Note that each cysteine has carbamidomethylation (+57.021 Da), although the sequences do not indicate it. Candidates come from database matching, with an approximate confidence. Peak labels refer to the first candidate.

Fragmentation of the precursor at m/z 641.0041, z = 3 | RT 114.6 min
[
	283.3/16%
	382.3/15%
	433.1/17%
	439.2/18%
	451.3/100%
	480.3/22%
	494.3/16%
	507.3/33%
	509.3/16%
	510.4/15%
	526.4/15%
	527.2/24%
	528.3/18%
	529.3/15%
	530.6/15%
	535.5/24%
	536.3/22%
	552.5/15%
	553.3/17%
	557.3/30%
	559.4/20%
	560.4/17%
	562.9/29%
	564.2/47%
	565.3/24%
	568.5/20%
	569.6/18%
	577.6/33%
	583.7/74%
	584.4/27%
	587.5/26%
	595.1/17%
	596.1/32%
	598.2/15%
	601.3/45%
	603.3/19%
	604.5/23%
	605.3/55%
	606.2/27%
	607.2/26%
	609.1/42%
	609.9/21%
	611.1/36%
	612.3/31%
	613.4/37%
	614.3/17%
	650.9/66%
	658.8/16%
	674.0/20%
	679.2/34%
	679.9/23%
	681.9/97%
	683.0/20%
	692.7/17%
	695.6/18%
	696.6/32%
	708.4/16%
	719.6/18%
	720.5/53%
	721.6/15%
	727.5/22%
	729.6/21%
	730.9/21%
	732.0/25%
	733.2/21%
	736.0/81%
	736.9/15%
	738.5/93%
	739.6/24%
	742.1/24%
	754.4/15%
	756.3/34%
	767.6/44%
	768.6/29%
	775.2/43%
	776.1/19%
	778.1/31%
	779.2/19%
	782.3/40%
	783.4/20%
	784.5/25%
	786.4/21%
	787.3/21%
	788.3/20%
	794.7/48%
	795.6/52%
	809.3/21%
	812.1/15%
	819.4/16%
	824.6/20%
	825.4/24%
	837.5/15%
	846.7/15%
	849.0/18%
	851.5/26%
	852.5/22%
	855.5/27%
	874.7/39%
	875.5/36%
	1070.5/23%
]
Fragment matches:
283.3  y3 +AGK(+8.01)
451.3  y5 +PA
564.2  y6 +L
720.5  y8 +VG
851.5  y9 +M
605.3  y12(2+) +ILM
1070.5  b9
601.3  b10(2+) +M
650.9  b11(2+) +V
679.2  b12(2+) +G
736.0  b13(2+) +L
784.5  b14(2+) +P
855.5  b16(2+) +AA
721.6  y8 isotope
First choice: SK(+8.01)AECEILMMVGLPAAGK(+8.01) [0.99]
Modifications: a heavy SILAC label on K2 and a heavy SILAC label on K18 | Error: +2.7 ppm | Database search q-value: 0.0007 | Protein's organism: Homo sapiens

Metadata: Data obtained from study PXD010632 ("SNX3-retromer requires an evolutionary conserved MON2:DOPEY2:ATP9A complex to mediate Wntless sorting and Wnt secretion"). The sample originates from Homo sapiens. Experimental condition: strain: RPE-1; material: cell lysate; extract: GFP nanotrap immunoprecipitation; silac channels: GFP (light), GFP-SNX3 (medium), GFP-SNX12 (heavy). Enzymatic digestion was performed using trypsin. Mass spectrometer: LTQ Orbitrap Velos. Fragmentation method: CID. Fragment masses are of low resolution, good to about 0.5 m/z.